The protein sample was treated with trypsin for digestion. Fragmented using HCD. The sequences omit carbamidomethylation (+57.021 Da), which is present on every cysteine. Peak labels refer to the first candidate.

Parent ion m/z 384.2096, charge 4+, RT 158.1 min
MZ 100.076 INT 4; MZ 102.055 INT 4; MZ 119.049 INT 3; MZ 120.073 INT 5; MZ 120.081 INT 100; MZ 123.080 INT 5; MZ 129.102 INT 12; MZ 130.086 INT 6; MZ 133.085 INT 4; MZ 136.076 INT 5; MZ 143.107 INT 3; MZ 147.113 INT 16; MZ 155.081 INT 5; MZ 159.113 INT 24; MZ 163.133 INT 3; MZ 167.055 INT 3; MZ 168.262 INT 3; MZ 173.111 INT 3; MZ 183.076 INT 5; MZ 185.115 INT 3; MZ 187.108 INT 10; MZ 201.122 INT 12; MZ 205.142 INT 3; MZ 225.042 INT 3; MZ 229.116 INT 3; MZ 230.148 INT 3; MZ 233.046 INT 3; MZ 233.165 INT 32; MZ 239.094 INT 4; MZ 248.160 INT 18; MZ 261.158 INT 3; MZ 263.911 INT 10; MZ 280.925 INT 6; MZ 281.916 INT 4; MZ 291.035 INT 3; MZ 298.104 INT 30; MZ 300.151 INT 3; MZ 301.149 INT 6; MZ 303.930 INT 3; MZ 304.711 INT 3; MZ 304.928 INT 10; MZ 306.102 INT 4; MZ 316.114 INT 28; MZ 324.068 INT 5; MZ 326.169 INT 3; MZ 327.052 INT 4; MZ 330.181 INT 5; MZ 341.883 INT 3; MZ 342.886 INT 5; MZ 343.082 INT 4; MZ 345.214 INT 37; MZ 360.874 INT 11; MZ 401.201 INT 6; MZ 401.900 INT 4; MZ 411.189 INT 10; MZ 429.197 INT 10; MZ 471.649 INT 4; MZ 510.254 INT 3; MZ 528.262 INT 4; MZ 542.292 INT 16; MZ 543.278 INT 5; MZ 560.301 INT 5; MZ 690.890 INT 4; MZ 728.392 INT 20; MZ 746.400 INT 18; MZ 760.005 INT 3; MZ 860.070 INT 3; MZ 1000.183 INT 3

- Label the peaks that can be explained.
  147.113 = y(1), 248.160 = y(2), 345.214 = y(3), 173.111 = y(3)^2, 560.301 = y(5), 746.400 = y(7), 316.114 = b(3), 429.197 = b(4), 528.262 = b(5), 129.102 = y(1)-18, 130.086 = y(1)-17, 230.148 = y(2)-18, 542.292 = y(5)-18, 543.278 = y(5)-17, 728.392 = y(7)-18, 183.076 = b(2)-18, 298.104 = b(3)-18, 411.189 = b(4)-18, 510.254 = b(5)-18, 102.055 = a(1), 401.201 = a(4), 159.113 = int(SV-28), 187.108 = int(SV), 201.122 = int(IS), 229.116 = int(DL), 233.165 = int(FI-28), 261.158 = int(FI), 301.149 = int(SVN), 120.081 = F immonium

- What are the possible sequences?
    EADLVFISVNTPTK, probability 99%